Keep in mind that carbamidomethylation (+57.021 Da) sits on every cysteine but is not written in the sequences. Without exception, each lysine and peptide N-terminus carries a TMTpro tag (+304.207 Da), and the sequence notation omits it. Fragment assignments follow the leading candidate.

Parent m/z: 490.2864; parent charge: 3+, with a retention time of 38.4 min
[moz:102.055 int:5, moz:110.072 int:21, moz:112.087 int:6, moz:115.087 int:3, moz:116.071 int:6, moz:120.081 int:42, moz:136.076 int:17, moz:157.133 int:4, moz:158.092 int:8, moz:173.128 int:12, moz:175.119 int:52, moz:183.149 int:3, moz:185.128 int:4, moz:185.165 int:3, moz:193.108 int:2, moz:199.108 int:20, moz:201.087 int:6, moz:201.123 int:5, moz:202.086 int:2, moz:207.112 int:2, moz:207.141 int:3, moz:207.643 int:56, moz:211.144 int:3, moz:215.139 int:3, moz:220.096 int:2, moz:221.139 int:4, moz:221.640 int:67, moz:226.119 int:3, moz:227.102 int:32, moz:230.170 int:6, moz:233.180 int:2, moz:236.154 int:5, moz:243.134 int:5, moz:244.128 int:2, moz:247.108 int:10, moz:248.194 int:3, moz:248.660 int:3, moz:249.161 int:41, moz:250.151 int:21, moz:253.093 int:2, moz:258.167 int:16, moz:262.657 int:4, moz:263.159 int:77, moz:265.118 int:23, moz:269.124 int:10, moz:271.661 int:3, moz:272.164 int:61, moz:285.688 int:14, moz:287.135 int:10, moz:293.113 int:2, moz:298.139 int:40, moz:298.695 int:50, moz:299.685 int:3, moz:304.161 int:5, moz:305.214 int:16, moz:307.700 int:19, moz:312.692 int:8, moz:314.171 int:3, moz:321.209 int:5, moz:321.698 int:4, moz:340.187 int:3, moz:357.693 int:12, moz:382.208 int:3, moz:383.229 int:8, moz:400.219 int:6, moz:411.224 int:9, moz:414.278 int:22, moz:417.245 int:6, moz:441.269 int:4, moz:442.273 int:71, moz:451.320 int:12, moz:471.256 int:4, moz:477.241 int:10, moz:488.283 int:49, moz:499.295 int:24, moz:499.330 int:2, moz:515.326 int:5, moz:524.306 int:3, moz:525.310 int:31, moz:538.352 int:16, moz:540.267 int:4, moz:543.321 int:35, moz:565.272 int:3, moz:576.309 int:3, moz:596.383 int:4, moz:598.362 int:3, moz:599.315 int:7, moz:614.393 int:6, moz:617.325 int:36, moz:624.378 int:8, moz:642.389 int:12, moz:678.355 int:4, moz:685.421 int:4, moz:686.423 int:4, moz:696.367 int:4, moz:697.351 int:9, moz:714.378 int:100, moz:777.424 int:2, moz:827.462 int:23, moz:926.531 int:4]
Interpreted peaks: {"175.119": "y(1)+ +R", "304.161": "y(2)+ +E", "417.245": "y(3)+ +L", "488.283": "y(4)+ +A", "617.325": "y(5)+ +E", "714.378": "y(6)+ +P", "357.693": "y(6)++", "827.462": "y(7)+ +L", "926.531": "y(8)+ +V", "442.273": "b(1)+ +H", "221.640": "b(1)++", "543.321": "b(2)+ +T", "272.164": "b(2)++", "642.389": "b(3)+ +V", "321.698": "b(3)++", "158.092": "y(1)-NH3+", "287.135": "y(2)-NH3+", "400.219": "y(3)-NH3+", "471.256": "y(4)-NH3+", "599.315": "y(5)-H2O+", "696.367": "y(6)-H2O+", "697.351": "y(6)-NH3+", "525.310": "b(2)-H2O+", "263.159": "b(2)-H2O++", "624.378": "b(3)-H2O+", "312.692": "b(3)-H2O++", "414.278": "a(1)+", "515.326": "a(2)+", "614.393": "a(3)+", "157.133": "internal AL-CO", "173.128": "internal TV-CO", "183.149": "internal LP-CO", "185.128": "internal AL", "199.108": "internal PE-CO", "201.087": "internal EA", "201.123": "internal TV", "211.144": "internal LP", "215.139": "internal LE-CO", "227.102": "internal PE", "243.134": "internal LE", "298.139": "internal PEA", "314.171": "internal EAL", "340.187": "internal LPE", "411.224": "internal LPEA", "540.267": "internal PEALE", "102.055": "imm E", "110.072": "imm H", "112.087": "imm R-NH3", "305.214": "intact tag"}
Peptide call: HTVLPEALER
Match confidence: 99%
Alternative assignments: none in contention
Modifications: only the fixed ones; Monoisotopic mass: 1467.8370 Da; Share of listed intensity explained: 65%; Backbone bonds with an ion: 9 of 9; Measured neutral mass: 1467.837 Da

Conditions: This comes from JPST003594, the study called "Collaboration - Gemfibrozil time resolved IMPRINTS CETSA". The sample comes from Homo sapiens. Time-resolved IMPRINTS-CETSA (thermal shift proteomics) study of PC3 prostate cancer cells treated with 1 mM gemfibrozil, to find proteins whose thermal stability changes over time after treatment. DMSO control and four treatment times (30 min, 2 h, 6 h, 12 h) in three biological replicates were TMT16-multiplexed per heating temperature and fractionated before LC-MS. Sample details: strain: PC3; fraction: 5. Proteolysis: trypsin. Fragment spectra were generated by HCD and measured on Q Exactive.